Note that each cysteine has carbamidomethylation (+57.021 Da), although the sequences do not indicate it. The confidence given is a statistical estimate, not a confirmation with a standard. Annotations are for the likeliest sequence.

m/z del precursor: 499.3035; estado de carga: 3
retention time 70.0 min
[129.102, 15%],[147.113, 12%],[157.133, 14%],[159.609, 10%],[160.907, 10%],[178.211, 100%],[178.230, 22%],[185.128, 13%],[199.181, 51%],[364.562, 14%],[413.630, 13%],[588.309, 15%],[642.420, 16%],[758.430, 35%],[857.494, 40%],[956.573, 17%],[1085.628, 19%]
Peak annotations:
a(2) 199.181
y(5) 758.430
y(6) 857.494
y(7) 956.573
y(8) 1085.628
Sequence: IIIAEVVNK[GG]INR
Conf.: 0.90
Intensity explained: 39%; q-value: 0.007; Source protein: Unconventional myosin-Ib (MYO1B, O43795); Protein's organism: Homo sapiens; Observed mass: 1494.889 Da; Order not shown by the fragments: I1-A4, N8-R12

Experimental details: Organism of origin: Homo sapiens. The sample: strain: HEK293T; material: cells; genotype: mysterin RING finger and ATPase mutant (H4014N/K2426A/K2775A) overexpression; extract: K-ε-GG ubiquitin remnant peptide enrichment. The digestion used trypsin. Acquired on Orbitrap Fusion Lumos with HCD.